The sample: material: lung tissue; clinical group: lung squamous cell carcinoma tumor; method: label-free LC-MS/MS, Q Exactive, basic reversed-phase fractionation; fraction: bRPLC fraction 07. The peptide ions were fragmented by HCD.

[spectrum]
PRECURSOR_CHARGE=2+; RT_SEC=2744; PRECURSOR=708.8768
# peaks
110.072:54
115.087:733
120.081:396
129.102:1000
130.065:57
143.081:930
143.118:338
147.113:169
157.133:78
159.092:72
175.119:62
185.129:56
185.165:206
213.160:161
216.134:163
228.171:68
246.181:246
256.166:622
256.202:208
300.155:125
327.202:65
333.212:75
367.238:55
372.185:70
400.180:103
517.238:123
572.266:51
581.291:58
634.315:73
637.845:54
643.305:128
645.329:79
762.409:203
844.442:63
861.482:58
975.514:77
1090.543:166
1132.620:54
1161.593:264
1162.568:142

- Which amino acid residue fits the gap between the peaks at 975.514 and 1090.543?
  Peak-to-peak difference 115.029; matches aspartate (D), residue mass 115.027.

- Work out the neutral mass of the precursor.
  Subtract 1.00728 from the m/z and multiply the result by 2: 1415.739 Da.

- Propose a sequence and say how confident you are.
  [+43.0058]-VIADNVKDWSKV
Confidence in the match: 99%
Other candidates: none

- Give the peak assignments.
  115.087 [a1]; 143.081 [b1]; 157.133 [int(IA-CO)]; 159.092 [Imm-W]; 185.129 [int(IA)]; 216.134 [int(SK)]; 228.171 [a2]; 246.181 [y2]; 256.166 [b2]; 300.155 [int(IAD)]; 327.202 [b3]; 333.212 [y3]; 400.180 [int(ADNV)]; 517.238 [int(KDWS)]; 581.291 [y10++]; 634.315 [y5]; 637.845 [y11++]; 762.409 [y6]; 844.442 [y7-NH3]; 861.482 [y7]; 975.514 [y8]; 1090.543 [y9]; 1161.593 [y10]

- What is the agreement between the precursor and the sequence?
  Computed m/z 708.8777, giving -1.3 ppm error.

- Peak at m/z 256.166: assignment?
  The annotation at m/z 256.166 is b2, which stands for the first 2 residues (VI), charge 1+.

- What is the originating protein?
  Triosephosphate isomerase (TPI1, P60174), residues 150 to 161.

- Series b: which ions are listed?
  b1, b2 and b3.